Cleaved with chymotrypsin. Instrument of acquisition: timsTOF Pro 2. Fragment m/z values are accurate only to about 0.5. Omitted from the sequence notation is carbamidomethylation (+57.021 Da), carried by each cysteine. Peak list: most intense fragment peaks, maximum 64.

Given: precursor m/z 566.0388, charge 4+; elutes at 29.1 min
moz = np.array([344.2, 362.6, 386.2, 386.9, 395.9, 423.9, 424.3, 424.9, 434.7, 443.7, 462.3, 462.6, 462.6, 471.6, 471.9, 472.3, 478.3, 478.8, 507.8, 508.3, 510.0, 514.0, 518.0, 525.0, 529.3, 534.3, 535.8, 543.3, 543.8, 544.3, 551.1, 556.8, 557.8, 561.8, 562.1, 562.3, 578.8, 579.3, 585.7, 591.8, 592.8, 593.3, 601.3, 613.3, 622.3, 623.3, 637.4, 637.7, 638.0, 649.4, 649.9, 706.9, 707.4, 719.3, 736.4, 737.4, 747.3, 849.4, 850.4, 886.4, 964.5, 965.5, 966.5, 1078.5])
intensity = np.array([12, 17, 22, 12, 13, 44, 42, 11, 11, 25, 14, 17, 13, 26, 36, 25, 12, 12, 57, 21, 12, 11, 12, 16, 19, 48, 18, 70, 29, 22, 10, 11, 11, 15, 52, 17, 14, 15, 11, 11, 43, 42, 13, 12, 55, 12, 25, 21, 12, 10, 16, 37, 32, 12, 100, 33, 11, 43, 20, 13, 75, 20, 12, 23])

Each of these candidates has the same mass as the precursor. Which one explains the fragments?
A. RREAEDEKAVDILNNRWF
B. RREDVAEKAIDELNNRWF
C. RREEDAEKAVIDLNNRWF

RREEDAEKAVIDLNNRWF, candidate C. Matched ions (b and y): 17 for A, 12 for B and 19 for C.

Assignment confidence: confident
Interpreted peaks:
ion	m/z
b3-H2O	424.3
b7++	443.7
b12+++	471.9
b8++	507.8
y3	508.3
b9-H2O++	534.3
b9++	543.3
precursor-H2O++++	561.8
b10++	592.8
y4	622.3
y4 isotope	623.3
b11++	649.4
b12++	706.9
y5-NH3	719.3
y5	736.4
y5 isotope	737.4
y6	849.4
y6 isotope	850.4
b7	886.4
y7	964.5
y7 isotope	965.5